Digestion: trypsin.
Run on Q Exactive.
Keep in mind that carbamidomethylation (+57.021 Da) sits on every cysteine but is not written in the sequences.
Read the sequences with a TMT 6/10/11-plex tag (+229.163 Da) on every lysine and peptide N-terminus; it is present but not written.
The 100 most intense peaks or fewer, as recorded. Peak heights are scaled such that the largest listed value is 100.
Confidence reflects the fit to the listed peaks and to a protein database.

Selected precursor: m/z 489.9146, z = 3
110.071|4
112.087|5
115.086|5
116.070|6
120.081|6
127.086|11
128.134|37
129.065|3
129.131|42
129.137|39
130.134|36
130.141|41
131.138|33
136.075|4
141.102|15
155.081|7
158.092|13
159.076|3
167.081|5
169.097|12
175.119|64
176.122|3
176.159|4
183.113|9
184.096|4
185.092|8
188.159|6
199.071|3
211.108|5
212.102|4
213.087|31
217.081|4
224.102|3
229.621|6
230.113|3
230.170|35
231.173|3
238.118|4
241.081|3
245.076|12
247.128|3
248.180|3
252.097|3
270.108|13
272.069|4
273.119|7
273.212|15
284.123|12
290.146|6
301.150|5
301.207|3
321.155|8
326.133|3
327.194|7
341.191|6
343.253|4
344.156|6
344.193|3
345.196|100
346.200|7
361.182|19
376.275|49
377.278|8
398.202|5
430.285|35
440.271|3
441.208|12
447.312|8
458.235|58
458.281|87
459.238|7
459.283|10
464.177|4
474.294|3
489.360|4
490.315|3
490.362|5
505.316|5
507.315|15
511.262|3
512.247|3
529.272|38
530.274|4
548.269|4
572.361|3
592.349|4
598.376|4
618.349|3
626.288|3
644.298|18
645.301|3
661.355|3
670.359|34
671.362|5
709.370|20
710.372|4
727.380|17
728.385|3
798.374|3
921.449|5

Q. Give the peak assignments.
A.
y1: 175.12
y2: 290.15
y3: 361.18
y4: 458.24
y4++: 229.62
y5: 529.27
y6: 644.30
y8: 798.37
b1: 345.20
b2: 458.28
b4: 670.36
b5: 727.38
y1-NH3: 158.09
y2-NH3: 273.12
y3-NH3: 344.16
y4-NH3: 441.21
y5-H2O: 511.26
y5-NH3: 512.25
y6-H2O: 626.29
b2-H2O: 440.27
b5-H2O: 709.37
b7-H2O: 921.45
a2: 430.29
internal-GP-CO: 127.09
internal-AP-CO: 141.10
internal-GP: 155.08
internal-AP: 169.10
internal-PD-CO: 185.09
internal-PD: 213.09
internal-PDG: 270.11
internal-PDA: 284.12
immonium R-NH3: 112.09
intact tag: 230.17
reporter: 128.13
reporter: 129.13
reporter: 129.14
reporter: 130.13
reporter: 130.14
reporter: 131.14
y1 iso1: 176.12
intact tag iso1: 231.17
b1 iso1: 346.20
y4 iso1: 459.24
b2 iso1: 459.28
y5 iso1: 530.27
y6 iso1: 645.30
b4 iso1: 671.36
b5-H2O iso1: 710.37
b5 iso1: 728.39

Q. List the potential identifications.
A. DLPDGPDAPADR
How sure: high
Lower-ranked matches: nothing close

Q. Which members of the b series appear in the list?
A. b1, b2, b4 and b5.

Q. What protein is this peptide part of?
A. Synaptosomal-associated protein 29 (SNAP29, O95721), residues 30 to 41.